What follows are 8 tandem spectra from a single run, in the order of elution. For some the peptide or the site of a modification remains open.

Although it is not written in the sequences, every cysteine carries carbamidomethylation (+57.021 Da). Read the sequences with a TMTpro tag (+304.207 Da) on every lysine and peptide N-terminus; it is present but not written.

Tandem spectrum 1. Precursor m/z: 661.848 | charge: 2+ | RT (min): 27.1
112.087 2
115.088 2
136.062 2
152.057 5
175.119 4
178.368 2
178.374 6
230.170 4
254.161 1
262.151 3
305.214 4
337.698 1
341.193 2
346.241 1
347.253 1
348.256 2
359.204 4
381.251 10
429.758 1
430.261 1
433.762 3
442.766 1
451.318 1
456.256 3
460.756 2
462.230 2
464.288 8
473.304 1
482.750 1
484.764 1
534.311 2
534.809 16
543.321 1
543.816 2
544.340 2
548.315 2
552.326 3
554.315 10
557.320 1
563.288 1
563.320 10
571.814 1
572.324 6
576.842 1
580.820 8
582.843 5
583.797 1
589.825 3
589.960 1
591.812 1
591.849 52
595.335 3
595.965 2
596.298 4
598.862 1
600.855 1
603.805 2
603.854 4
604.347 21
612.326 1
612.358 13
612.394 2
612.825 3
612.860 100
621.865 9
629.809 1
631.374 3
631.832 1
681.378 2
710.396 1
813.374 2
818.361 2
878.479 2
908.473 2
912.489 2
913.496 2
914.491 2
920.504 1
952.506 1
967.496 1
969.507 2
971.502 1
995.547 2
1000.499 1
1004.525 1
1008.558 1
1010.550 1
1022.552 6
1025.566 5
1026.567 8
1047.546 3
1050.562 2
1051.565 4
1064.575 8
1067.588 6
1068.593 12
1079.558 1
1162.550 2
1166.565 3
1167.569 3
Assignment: PAAS(ph)PRPSR (0.75) / none of these (0.25)
Observed mass: 1321.681 Da
Identified fragments: 112.087 = imm. R-NH3, 175.119 = y1, 262.151 = y2, 305.214 = intact tag, 341.193 = y3-H2O, 359.204 = y3, 433.762 = b6-H3PO4^2, 473.304 = b2, 482.750 = b6^2, 544.340 = b3, 595.335 = y5-NH3, 612.358 = y5, 612.860 = precursor-H3PO4^2, 681.378 = y6-H3PO4

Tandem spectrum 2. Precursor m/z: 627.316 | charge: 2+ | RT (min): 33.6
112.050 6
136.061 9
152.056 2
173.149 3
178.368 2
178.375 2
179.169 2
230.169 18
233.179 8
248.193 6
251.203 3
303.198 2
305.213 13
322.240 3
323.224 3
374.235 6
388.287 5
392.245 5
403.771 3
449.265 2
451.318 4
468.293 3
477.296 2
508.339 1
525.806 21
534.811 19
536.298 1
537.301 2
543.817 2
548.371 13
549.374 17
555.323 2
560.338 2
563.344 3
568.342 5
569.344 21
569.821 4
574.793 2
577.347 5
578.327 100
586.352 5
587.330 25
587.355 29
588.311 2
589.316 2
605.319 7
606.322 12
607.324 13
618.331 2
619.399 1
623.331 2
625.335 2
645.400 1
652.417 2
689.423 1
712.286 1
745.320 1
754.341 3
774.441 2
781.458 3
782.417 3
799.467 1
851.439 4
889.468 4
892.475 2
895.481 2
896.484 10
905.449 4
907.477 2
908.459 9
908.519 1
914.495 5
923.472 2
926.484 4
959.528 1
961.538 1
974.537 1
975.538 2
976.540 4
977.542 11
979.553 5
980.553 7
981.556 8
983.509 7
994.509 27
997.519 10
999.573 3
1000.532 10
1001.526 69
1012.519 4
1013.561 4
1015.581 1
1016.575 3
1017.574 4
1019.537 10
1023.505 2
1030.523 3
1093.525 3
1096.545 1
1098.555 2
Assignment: SRPY(ph)LFS (0.80) / none of these (0.20)
Observed mass: 1252.617 Da
Identified fragments: 305.213 = intact tag, 392.245 = b1, 574.793 = b6^2, 578.327 = precursor-H3PO4^2, 645.400 = b3, 983.509 = b5-H2O, 1001.526 = b5

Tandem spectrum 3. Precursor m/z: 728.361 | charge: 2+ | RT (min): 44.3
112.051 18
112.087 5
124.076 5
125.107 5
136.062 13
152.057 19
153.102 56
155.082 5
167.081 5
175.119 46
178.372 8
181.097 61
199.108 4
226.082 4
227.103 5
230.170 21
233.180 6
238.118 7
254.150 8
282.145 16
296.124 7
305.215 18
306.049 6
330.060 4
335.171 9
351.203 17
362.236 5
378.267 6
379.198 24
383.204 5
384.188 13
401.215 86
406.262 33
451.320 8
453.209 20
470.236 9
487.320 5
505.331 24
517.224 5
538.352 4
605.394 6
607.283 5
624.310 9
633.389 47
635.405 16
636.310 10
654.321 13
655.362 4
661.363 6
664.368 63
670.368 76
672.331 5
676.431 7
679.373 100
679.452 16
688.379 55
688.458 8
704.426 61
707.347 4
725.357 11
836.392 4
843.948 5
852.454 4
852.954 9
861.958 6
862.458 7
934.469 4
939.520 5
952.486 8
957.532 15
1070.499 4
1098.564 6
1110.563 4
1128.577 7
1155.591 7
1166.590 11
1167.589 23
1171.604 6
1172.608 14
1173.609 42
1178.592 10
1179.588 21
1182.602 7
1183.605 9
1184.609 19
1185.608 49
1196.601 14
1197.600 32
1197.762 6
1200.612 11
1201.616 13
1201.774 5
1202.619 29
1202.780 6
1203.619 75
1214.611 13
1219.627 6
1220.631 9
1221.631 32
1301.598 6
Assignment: TVQAPSS(ph)PER (0.95)
Chemical formula: C52[13C]7H100N15[15N]2O23P
Observed mass: 1454.707 Da
Identified fragments: 112.087 = imm. R-NH3, 175.119 = y1, 305.215 = intact tag, 378.267 = a1, 383.204 = y3-H2O, 384.188 = y3-NH3, 401.215 = y3, 406.262 = b1, 470.236 = y4-H3PO4, 487.320 = b2-H2O, 505.331 = b2, 517.224 = y9-NH3^2, 605.394 = a3, 633.389 = b3, 654.321 = y6-H3PO4, 676.431 = a4, 679.373 = precursor-H3PO4^2, 704.426 = b4, 725.357 = y7-H3PO4, 952.486 = y9-H3PO4, 957.532 = b7-H3PO4

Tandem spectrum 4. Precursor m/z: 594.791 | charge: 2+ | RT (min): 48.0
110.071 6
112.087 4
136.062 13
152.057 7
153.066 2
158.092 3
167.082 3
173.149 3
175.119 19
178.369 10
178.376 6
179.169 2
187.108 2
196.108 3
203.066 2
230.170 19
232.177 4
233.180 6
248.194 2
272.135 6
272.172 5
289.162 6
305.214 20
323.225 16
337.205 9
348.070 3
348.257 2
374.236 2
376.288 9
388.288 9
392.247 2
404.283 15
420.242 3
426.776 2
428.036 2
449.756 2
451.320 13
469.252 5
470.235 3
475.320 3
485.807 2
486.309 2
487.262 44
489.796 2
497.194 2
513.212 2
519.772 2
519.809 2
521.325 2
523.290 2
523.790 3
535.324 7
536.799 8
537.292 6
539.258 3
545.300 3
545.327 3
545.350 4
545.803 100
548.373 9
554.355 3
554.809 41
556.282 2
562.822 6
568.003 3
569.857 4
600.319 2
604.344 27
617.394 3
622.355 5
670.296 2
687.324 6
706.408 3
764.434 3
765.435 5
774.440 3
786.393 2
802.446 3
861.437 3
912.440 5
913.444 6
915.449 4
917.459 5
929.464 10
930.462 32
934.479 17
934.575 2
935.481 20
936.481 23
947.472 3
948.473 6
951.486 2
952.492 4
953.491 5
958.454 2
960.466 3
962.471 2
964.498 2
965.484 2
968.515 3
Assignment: VMS(ph)PTNR (0.99)
Chemical formula: C40[13C]7H83N12[15N]2O17PS
Observed mass: 1187.567 Da
Identified fragments: 112.087 = imm. R-NH3, 158.092 = y1-NH3, 175.119 = y1, 272.135 = y2-NH3, 289.162 = y2, 305.214 = intact tag, 376.288 = a1, 404.283 = b1, 469.252 = y4-H2O, 470.235 = y4-NH3, 487.262 = y4, 535.324 = b2, 545.803 = precursor-H3PO4^2, 556.282 = y5-H3PO4, 604.344 = b3-H3PO4, 687.324 = y6-H3PO4, 802.446 = b5-H3PO4

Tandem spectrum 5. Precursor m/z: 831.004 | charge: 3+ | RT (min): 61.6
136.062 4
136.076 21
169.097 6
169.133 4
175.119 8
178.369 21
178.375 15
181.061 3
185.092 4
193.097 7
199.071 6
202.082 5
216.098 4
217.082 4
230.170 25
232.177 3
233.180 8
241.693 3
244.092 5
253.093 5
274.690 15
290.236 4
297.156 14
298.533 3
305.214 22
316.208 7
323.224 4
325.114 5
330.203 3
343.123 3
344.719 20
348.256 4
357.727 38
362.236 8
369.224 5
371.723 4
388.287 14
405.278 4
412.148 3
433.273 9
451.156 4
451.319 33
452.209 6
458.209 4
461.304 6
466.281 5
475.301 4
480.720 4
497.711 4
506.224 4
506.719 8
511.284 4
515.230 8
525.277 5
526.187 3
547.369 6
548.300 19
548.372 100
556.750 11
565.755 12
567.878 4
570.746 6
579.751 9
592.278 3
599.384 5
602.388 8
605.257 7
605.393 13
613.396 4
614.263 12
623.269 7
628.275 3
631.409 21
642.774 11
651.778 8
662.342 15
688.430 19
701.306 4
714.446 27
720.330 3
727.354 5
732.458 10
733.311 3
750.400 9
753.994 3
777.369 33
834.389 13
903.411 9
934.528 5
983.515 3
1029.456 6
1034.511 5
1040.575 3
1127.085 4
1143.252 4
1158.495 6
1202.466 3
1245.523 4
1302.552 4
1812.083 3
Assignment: GADNDGS(ph)GSES(ph)GYTT(ph)PK (0.50) / GADNDGS(ph)GS(ph)ESGYTT(ph)PK (0.35) / GADNDGS(ph)GSESGY(ph)TT(ph)PK (0.10)
The doubt is over which residue is modified.
Observed mass: 2489.990 Da
Identified fragments (best match): 136.076 = imm. Y, 274.690 = y2^2, 305.214 = intact tag, 316.208 = y3-H3PO4^2, 362.236 = b1, 405.278 = a2, 433.273 = b2, 451.319 = y1, 548.300 = b3, 548.372 = y2, 631.409 = y3-H3PO4, 662.342 = b4, 732.458 = y4-H3PO4, 777.369 = b5, 834.389 = b6, 903.411 = b7-H3PO4

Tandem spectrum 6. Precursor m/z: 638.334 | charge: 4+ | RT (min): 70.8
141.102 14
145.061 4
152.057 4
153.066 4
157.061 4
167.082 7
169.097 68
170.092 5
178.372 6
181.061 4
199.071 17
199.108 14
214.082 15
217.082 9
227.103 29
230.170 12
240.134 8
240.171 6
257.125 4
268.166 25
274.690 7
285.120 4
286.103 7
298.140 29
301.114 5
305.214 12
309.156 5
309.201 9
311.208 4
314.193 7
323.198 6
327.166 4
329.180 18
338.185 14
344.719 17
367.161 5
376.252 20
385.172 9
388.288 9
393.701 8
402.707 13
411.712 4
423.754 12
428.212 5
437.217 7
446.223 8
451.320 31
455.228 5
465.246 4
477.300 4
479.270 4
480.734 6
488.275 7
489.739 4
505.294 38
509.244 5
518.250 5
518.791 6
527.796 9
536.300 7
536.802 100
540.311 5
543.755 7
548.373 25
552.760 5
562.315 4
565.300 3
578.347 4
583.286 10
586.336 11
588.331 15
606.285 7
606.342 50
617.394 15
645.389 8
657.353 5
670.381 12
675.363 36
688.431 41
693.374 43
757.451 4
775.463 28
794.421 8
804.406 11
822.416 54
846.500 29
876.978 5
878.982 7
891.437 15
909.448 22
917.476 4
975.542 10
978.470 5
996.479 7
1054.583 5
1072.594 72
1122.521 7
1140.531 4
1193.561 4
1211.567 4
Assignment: AETSESSGSAPAVPEASAS(-h2o)PK (0.90)
Chemical formula: C96[13C]14H178N24[15N]4O40
Observed mass: 2549.307 Da
Identified fragments: 141.102 = internal AP-CO, 145.061 = internal SG, 167.082 = internal S(-h2o)P, 169.097 = internal AP, 199.071 = internal SE-H2O, 199.108 = internal PE-CO, 217.082 = internal SE, 227.103 = internal PE, 240.134 = internal APA, 268.166 = internal PAV, 274.690 = y2^2, 298.140 = internal PEA, 305.214 = intact tag, 309.201 = y3^2, 327.166 = internal SAPA, 344.719 = y4^2, 376.252 = b1, 385.172 = internal PEAS, 423.754 = y6^2, 451.320 = y1, 477.300 = a2, 479.270 = y7-H2O^2, 488.275 = y7^2, 505.294 = b2, 527.796 = y8-H2O^2, 536.802 = y8^2, 548.373 = y2, 565.300 = internal PAVPEA, 578.347 = a3, 586.336 = y9^2, 588.331 = b3-H2O, 606.342 = b3, 617.394 = y3, 670.381 = y11^2, 675.363 = b4-H2O, 688.431 = y4, 693.374 = b4, 757.451 = y5-H2O, 775.463 = y5, 794.421 = a5, 804.406 = b5-H2O, 822.416 = b5, 846.500 = y6, 891.437 = b6-H2O, 909.448 = b6, 975.542 = y7, 978.470 = b7-H2O, 996.479 = b7, 1054.583 = y8-H2O, 1072.594 = y8, 1122.521 = b9-H2O, 1140.531 = b9, 1193.561 = b10-H2O, 1211.567 = b10

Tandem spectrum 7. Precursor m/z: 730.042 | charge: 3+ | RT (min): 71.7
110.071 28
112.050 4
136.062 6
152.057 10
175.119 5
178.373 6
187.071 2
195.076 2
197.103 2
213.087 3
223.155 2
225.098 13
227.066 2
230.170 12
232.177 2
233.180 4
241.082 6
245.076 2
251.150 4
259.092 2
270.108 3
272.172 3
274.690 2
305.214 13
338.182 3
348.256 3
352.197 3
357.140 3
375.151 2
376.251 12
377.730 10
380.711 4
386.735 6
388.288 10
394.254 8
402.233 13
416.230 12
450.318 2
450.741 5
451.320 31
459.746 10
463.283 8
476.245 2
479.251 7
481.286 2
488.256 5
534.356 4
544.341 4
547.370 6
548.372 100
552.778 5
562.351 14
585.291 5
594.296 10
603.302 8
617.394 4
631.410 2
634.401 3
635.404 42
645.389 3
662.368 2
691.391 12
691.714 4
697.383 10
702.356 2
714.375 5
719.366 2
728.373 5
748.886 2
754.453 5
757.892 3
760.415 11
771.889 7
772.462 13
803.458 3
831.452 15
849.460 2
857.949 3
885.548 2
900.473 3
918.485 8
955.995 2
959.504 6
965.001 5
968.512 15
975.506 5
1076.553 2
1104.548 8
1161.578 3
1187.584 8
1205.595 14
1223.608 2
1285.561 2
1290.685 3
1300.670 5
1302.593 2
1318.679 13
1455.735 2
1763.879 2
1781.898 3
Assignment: ASVES(ph)ASGETLHSPK (0.90) / ASVESAS(ph)GETLHSPK (0.05)
The doubt is over which residue is modified.
Chemical formula: C78[13C]14H153N20[15N]4O34P
Observed mass: 2187.104 Da
Identified fragments (best match): 110.071 = imm. H, 187.071 = internal GE, 197.103 = internal HS-CO, 223.155 = internal LH-CO, 225.098 = internal HS, 251.150 = internal LH, 274.690 = y2^2, 305.214 = intact tag, 338.182 = internal LHS, 348.256 = a1, 352.197 = internal TLH, 375.151 = internal SGET, 376.251 = b1, 377.730 = y4-H2O^2, 386.735 = y4^2, 451.320 = y1, 463.283 = b2, 534.356 = a3, 544.341 = b3-H2O, 548.372 = y2, 562.351 = b3, 617.394 = y3-H2O, 635.404 = y3, 691.391 = b4, 697.383 = precursor-H3PO4^3, 728.373 = b12-H3PO4^2, 754.453 = y4-H2O, 760.415 = b5-H3PO4, 771.889 = b13-H3PO4^2, 772.462 = y4, 831.452 = b6-H3PO4, 857.949 = y14-H3PO4^2, 885.548 = y5, 918.485 = b7-H3PO4, 975.506 = b8-H3PO4, 1104.548 = b9-H3PO4, 1205.595 = b10-H3PO4, 1285.561 = b10-H2O, 1318.679 = b11-H3PO4, 1455.735 = b12-H3PO4

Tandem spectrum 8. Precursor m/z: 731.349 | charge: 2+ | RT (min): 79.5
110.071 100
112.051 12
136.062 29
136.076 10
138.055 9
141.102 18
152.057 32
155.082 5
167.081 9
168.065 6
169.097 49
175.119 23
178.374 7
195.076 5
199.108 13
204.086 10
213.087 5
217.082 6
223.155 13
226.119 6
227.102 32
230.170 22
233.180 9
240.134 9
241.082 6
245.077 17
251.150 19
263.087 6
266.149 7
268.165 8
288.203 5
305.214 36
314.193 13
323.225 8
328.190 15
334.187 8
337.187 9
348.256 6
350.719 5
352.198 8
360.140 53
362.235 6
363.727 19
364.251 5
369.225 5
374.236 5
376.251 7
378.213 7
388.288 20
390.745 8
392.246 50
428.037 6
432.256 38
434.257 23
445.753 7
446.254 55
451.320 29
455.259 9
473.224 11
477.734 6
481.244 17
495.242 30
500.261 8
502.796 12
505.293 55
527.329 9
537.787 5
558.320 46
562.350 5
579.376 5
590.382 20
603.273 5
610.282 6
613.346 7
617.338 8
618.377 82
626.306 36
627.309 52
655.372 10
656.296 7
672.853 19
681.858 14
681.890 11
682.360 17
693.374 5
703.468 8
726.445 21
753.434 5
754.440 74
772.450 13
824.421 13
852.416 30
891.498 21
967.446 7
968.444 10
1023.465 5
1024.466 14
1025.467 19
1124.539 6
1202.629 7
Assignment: SPS(ph)PVHLPED (0.99)
Chemical formula: C55[13C]7H98N13[15N]2O23P
Observed mass: 1460.683 Da
Identified fragments: 110.071 = imm. H, 245.077 = y2-H2O, 263.087 = y2, 305.214 = intact tag, 334.187 = internal PVH, 360.140 = y3, 364.251 = a1, 392.246 = b1, 446.254 = b6-H3PO4^2, 473.224 = y4, 495.242 = b6^2, 502.796 = b7-H3PO4^2, 558.320 = b3-H3PO4, 610.282 = y5, 655.372 = b4-H3PO4, 656.296 = b3, 682.360 = precursor-H3PO4^2, 754.440 = b5-H3PO4, 824.421 = a5, 852.416 = b5, 891.498 = b6-H3PO4

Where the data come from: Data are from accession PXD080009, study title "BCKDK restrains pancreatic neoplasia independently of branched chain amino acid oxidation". The biological material was derived from Mus musculus. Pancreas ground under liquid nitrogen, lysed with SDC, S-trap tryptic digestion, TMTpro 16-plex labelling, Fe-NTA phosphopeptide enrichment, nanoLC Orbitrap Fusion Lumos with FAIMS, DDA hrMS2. Recorded for this sample: material: pancreas tissue; extract: phosphopeptide enrichment (Fe-NTA). Digestion enzyme: trypsin. Precursors were fragmented using HCD; instrument: Orbitrap Fusion Lumos.